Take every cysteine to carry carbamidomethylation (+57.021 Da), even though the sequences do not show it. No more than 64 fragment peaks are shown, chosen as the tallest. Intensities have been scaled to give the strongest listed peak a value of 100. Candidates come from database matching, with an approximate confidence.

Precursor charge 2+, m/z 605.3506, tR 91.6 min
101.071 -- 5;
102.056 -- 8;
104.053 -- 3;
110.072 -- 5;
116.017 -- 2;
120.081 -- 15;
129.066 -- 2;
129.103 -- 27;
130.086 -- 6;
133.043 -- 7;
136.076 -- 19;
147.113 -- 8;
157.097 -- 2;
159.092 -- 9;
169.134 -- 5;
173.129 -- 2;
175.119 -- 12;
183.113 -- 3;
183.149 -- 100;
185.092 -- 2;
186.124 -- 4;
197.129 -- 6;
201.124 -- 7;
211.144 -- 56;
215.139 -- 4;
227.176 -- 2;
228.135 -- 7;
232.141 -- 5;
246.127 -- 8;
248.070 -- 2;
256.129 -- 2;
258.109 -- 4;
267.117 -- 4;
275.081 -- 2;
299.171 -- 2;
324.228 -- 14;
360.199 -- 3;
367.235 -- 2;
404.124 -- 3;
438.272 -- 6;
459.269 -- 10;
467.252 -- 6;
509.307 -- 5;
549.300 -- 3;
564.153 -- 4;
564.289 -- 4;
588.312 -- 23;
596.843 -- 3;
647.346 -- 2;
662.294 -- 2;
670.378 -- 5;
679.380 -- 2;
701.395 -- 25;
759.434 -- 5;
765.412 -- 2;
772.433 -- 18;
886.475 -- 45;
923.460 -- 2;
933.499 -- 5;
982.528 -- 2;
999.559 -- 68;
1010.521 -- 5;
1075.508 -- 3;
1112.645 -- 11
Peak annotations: 175.119 y1, 232.141 y2, 360.199 y3, 459.269 y4, 588.312 y5, 701.395 y6, 772.433 y7, 886.475 y8, 999.559 y9, 1112.645 y10, 211.144 b2, 324.228 b3, 438.272 b4, 509.307 b5, 982.528 y9-NH3, 183.149 a2, 596.843 p-NH3^2, 227.176 IL internal, 228.135 LN internal, 299.171 LNA internal, 101.071 imm Q, 102.056 imm E
Proposed peptide: PILNALEVQGR (prob. 99%)
PTMs: none
Elemental formula: C53H92N16O16
Mass error: -0.9 ppm
Explained intensity: 67%
Bonds covered: 10 of 10
Residues whose order the peaks leave open: none

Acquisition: organism=Homo sapiens. Sample details: strain: K562; material: nuclear fraction; extract: total protein; method: nanoLC-MS/MS Q Exactive Plus, data-dependent. These are HCD spectra.